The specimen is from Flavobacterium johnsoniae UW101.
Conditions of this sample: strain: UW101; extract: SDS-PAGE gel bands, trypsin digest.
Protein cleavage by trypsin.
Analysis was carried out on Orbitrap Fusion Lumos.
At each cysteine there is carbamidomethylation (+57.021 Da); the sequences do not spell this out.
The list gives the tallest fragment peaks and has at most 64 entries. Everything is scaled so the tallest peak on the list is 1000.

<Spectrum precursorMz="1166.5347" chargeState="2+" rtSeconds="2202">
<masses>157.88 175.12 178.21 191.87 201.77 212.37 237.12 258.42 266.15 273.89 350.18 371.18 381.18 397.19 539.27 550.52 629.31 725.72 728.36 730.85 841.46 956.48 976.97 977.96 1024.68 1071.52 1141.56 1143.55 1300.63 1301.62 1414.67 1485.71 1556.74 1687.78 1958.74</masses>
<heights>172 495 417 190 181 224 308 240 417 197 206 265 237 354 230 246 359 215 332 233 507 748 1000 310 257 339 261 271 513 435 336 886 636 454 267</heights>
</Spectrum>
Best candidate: TYDPPAMAANGTAN[Deamidated]DIVYQYR
Certainty: confident
Elemental formula: C102H150N26O35S
Monoisotopic mass: 2331.0478 Da
Explained intensity: 63%
Cleavages seen: 11 of 20
Measured neutral mass: 2331.055 Da
Stretches of unproven order: T1-D3, P4-A6, G11-A13, I16-V17, Y18-Y20
Identified fragments: y1 175.12 | y4 629.31 | y6 841.46 | y7 956.48 | y8 1071.52 | y11 1300.63 | y12 1414.67 | y13 1485.71 | y14 1556.74 | y15 1687.78 | y18^2 976.97 | a2 237.12 | PPA internal 266.15 | PAMA internal 371.18 | DPPA internal 381.18 | PPAM internal 397.19 | PPAMAA internal 539.27